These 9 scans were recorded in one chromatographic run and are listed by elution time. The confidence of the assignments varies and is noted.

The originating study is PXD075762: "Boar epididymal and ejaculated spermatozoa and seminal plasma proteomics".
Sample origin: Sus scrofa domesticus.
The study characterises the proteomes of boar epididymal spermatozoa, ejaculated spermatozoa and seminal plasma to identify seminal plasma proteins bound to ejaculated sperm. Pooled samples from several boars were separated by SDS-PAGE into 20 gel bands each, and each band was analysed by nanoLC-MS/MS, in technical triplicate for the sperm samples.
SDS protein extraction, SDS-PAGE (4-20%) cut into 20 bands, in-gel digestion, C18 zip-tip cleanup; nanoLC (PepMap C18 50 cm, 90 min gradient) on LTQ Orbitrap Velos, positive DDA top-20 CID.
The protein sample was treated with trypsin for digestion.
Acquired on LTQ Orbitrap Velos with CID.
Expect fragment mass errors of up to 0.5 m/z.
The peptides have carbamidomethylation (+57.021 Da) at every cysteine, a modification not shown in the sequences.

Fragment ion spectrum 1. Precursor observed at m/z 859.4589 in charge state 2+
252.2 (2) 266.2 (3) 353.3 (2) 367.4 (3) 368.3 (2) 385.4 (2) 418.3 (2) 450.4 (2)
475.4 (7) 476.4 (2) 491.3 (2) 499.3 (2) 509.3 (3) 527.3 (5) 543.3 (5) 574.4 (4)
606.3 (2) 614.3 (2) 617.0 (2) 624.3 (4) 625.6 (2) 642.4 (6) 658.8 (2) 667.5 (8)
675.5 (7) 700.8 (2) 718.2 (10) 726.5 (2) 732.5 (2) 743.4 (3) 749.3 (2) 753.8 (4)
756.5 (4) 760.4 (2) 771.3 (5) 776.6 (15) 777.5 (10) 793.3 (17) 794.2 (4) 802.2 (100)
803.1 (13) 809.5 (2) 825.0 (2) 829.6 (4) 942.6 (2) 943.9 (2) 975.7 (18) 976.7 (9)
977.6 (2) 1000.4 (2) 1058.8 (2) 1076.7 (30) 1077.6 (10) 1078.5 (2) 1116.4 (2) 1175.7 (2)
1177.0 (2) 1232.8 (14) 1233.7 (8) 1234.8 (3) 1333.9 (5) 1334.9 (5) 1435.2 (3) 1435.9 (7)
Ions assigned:
  802.2 y17++
  1076.7 y11
  975.7 y10
  793.3 y17-H2O++
  776.6 y8
  1232.8 y13
  718.2 y15++
  1077.6 y11 13C
  976.7 y10 13C
  1233.7 y13 13C
  667.5 y14++
  475.4 y5
  675.5 y7
  642.4 b7
  543.3 b6
  1333.9 y14
  624.3 b7-H2O
  829.6 y9-H2O
  574.4 y6
  367.4 b4-H2O
  743.4 b8
  266.2 b3-H2O
  614.3 a7
  617.0 y13++
  1058.8 y11-H2O
  942.6 b10
  476.4 y5 13C
Possible identities:
#1 DPATTGVTKATTVGGVSR (firm, 99%)
Elemental formula: C71H124N22O27

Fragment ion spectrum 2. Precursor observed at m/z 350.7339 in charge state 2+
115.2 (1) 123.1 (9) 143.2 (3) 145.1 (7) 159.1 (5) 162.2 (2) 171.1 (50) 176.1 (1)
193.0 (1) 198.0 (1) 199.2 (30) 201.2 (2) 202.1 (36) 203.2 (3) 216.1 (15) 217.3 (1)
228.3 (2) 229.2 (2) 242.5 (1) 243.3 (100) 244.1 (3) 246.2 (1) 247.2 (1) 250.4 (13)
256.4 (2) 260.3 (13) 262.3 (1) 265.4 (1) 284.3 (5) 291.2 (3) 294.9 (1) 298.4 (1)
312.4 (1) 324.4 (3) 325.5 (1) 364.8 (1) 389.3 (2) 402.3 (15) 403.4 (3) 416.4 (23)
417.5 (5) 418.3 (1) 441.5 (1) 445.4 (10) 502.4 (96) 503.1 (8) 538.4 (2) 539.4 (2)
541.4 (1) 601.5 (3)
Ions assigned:
  502.4 y5
  171.1 a2
  199.2 b2
  601.5 y6
  389.3 y4
Possible identities:
#1 VVISALV (fair, 70%)

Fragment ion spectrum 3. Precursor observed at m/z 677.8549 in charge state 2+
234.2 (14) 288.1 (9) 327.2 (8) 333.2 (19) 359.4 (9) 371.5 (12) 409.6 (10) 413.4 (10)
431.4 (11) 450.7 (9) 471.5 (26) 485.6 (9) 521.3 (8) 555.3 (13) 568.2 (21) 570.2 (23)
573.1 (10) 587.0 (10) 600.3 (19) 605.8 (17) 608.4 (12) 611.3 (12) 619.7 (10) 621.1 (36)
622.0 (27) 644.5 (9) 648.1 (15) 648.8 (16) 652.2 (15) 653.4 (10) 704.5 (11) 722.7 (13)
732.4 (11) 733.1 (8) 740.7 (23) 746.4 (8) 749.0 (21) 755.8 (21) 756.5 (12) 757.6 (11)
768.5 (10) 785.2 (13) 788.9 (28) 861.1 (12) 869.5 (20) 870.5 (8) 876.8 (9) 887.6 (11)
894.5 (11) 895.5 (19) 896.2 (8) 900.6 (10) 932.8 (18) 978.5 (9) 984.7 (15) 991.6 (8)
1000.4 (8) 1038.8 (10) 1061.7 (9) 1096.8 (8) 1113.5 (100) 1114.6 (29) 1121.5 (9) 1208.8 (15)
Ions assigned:
  1113.5 y9
  621.1 y10++
  1114.6 y9 13C
  869.5 y7
  600.3 b5
  333.2 y3
  234.2 y2
  608.4 y5
  894.5 b7
  1121.5 b9
  870.5 y7 13C
Possible identities:
#1 LKEDNFFQVSK (firm, 99%)
Elemental formula: C62H95N15O19

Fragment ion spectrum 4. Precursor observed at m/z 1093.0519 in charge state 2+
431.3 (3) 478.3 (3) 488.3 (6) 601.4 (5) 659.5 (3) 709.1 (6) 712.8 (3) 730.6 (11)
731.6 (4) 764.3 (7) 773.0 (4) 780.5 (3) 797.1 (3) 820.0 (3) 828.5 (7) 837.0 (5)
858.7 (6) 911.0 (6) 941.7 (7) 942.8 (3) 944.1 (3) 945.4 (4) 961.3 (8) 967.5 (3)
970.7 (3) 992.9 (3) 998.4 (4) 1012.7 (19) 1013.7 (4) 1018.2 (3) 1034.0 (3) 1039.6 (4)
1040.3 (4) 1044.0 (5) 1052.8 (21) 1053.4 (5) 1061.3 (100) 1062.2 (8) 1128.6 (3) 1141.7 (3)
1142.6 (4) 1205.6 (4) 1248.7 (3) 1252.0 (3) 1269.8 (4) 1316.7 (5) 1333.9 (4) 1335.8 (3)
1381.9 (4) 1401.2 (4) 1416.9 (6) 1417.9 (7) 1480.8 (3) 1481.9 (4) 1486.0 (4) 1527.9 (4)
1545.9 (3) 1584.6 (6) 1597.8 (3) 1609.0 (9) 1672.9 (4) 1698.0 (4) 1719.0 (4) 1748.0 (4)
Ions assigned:
  730.6 y6
  1609.0 y13
  488.3 y4
  858.7 y7
  601.4 y5
  1316.7 y11-NH3
  731.6 y6 13C
  1719.0 y14-H2O
  1698.0 b14
  1205.6 y10
  1333.9 y11
  1480.8 y12
Possible identities:
#1 TVTFQQFQEAM(+15.99)KELGQKR (firm, 99%)
Elemental formula: C95H153N27O30S

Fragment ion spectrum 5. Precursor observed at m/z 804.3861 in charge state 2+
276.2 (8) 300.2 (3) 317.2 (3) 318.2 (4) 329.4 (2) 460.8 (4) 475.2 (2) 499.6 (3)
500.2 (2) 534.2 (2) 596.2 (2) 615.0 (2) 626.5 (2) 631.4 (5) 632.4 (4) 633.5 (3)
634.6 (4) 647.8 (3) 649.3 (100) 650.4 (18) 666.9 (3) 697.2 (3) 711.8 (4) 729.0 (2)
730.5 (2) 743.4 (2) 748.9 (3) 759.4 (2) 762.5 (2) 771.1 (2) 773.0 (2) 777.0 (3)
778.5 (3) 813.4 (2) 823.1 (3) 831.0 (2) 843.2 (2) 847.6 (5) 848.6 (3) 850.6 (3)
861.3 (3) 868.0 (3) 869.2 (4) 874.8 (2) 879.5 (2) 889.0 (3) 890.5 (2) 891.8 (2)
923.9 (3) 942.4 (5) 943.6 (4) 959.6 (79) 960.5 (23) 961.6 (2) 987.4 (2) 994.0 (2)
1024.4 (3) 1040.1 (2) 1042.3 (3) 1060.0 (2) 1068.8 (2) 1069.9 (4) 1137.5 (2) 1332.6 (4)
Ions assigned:
  649.3 y5
  959.6 b8
  960.5 b8 13C
  650.4 y5 13C
  276.2 y2
  631.4 y5-H2O
  942.4 b8-NH3
  1332.6 b11
  861.3 y7
  300.2 b2-NH3
  317.2 b2
  1137.5 y9
Possible identities:
#1 CRPGYLPDPFETR (firm, 99%)
Elemental formula: C71H106N20O21S

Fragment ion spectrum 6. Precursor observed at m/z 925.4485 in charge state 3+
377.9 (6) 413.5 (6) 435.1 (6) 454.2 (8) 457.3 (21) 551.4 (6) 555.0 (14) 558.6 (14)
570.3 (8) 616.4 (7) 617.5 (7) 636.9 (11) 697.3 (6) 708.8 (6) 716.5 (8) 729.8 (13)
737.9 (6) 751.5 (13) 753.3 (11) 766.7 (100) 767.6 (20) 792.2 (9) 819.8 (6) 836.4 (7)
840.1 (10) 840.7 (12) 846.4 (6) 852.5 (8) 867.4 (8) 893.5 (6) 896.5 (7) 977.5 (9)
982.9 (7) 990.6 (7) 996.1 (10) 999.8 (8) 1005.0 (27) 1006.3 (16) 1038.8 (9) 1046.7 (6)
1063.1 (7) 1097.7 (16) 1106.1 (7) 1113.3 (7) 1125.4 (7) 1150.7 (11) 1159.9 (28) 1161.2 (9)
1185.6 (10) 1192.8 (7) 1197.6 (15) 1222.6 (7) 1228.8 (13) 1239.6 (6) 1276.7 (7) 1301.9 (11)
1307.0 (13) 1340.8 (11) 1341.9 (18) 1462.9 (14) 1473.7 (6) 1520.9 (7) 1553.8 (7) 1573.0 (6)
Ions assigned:
  766.7 y7
  1159.9 b20++
  1005.0 b17++
  457.3 y4
  767.6 y7 13C
  1097.7 y10
  1340.8 y12
  1150.7 b20-H2O++
  996.1 b17-H2O++
  977.5 b8
  792.2 y14++
  1192.8 b10
  1473.7 b13-H2O
  1046.7 b9-H2O
Possible identities:
#1 KYPETQTESQEIGWDSEPLVNPAR (good, 90%)
Elemental formula: C121H184N32O43

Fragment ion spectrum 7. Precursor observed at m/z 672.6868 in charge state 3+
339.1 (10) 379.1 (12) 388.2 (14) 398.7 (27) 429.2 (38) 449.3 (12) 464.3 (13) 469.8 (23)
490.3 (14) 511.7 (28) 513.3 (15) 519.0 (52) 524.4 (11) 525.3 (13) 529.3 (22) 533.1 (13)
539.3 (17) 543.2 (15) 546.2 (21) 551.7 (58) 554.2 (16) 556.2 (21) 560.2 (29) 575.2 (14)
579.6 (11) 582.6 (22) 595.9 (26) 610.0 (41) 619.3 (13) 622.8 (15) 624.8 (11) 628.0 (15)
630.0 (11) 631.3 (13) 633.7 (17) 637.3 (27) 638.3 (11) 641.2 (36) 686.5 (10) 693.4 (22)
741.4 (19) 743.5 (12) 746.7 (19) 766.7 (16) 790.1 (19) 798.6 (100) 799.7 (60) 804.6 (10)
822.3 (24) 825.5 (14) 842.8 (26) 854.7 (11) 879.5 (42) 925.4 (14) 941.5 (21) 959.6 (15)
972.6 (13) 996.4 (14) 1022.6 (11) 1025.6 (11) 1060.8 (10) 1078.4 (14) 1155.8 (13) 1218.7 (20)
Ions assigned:
  798.6 y7
  799.7 y7 13C
  879.5 y8-H2O
  610.0 b11++
  637.3 y12++
  529.3 b4
  1218.7 b11
  743.5 b6
  1060.8 y9
Possible identities:
#1 DREQTLAAAYVPVMLNPK (tentative, 60%)

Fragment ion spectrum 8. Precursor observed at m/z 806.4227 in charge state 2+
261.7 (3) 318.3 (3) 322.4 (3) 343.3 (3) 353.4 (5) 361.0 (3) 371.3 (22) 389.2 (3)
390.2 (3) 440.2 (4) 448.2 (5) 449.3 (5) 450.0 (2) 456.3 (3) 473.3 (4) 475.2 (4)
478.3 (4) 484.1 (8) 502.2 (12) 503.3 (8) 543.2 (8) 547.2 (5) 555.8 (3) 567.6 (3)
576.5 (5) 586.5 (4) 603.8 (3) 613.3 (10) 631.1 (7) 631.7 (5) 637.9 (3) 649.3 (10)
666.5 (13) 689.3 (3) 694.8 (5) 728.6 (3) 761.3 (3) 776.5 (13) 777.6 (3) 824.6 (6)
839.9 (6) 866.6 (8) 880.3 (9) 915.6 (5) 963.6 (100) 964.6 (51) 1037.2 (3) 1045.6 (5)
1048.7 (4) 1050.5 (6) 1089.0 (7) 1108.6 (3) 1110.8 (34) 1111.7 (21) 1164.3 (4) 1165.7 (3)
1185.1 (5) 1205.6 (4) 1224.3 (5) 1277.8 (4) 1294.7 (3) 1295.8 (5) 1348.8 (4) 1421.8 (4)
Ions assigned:
  963.6 y8
  964.6 y8 13C
  1110.8 y9
  371.3 b4-H2O
  1111.7 y9 13C
  666.5 y5
  502.2 b5
  649.3 b6
  866.6 y7
  1277.8 y11-NH3
  389.2 b4
  318.3 b3
  1294.7 y11
Possible identities:
#1 ESTALFPSIYLNTR (firm, 99%)
Elemental formula: C73H114N18O23

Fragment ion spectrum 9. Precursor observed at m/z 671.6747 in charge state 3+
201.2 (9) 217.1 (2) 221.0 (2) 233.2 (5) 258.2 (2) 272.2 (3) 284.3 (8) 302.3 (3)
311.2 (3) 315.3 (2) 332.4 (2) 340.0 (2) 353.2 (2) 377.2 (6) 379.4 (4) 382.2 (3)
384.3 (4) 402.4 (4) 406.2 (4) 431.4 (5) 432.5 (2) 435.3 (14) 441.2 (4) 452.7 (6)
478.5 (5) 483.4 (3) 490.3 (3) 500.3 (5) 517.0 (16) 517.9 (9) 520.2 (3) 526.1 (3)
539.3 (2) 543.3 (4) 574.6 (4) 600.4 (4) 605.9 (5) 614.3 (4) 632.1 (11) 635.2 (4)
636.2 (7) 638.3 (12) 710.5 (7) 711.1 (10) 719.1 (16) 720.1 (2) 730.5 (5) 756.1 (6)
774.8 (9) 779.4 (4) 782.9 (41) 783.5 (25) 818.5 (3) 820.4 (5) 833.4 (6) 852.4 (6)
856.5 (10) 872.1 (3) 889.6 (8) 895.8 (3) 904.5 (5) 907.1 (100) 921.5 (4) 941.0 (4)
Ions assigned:
  907.1 y15++
  782.9 y13++
  719.1 y12++
  638.3 y16+++
  856.5 y14++
  201.2 b2
  284.3 b3-H2O
  852.4 b7
  833.4 y7
  904.5 y8
Possible identities:
#1 TVTFQQFQEAMKELGQK (firm, 99%)
Elemental formula: C89H141N23O28S